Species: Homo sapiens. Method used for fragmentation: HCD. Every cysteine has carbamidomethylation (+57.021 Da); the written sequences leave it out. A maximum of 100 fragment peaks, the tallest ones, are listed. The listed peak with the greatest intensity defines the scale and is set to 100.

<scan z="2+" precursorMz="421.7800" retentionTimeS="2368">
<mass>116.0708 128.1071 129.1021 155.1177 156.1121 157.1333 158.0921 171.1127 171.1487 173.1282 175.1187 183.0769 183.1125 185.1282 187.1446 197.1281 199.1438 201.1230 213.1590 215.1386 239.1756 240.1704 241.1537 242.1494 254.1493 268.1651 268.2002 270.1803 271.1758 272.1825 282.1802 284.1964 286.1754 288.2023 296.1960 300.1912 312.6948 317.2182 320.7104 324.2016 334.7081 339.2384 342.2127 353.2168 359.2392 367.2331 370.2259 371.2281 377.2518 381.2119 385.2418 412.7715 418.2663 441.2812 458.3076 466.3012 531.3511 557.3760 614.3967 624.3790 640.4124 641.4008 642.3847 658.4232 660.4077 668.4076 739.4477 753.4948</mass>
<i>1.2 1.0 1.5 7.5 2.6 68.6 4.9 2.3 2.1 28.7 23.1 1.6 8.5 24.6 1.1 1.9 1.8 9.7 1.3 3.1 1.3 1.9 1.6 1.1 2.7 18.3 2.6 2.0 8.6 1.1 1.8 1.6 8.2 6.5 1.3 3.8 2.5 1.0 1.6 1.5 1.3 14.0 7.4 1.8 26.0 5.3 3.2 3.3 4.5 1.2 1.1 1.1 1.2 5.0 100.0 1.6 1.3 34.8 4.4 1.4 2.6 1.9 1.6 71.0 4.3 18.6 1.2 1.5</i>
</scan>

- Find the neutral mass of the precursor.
  841.545 Da = 2 × (m/z − 1.00728).

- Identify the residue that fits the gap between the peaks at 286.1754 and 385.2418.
  Gap of 99.0664 observed, consistent with residue mass 99.0684 for valine (V).

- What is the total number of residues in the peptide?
  It contains 8 residues.

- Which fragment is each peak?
  175.1187: y1 +R
288.2023: y2 +L
359.2392: y3 +A
458.3076: y4 +V
557.3760: y5 +V
658.4232: y6 +T
185.1282: b2 +AL
286.1754: b3 +T
385.2418: b4 +V
158.0921: y1-NH3
271.1758: y2-NH3
342.2127: y3-NH3
441.2812: y4-NH3
640.4124: y6-H2O
641.4008: y6-NH3
320.7104: y6-H2O^2
753.4948: y7-H2O
377.2518: y7-H2O^2
268.1651: b3-H2O
367.2331: b4-H2O
466.3012: b5-H2O
157.1333: a2
412.7715: precursor-H2O^2
171.1127: int(VA)
171.1487: int(VV-CO)
173.1282: int(TV-CO)
183.1125: int(TV-H2O)
187.1446: int(LT-CO)
197.1281: int(LT-H2O)
199.1438: int(VV)
201.1230: int(TV)
215.1386: int(LT)
270.1803: int(VVA)
282.1802: int(TVV-H2O)
284.1964: int(VAL)
300.1912: int(TVV)
371.2281: int(TVVA)

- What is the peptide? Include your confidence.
  1. ALTVVALR	probable

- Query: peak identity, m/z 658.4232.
  m/z 658.4232: y6, the last 6 residues (TVVALR), charge 1+.

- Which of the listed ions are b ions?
  b2, b3 and b4.

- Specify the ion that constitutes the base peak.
  That's y4 at m/z 458.3076, in other words the last 4 residues (VALR), charge 1+.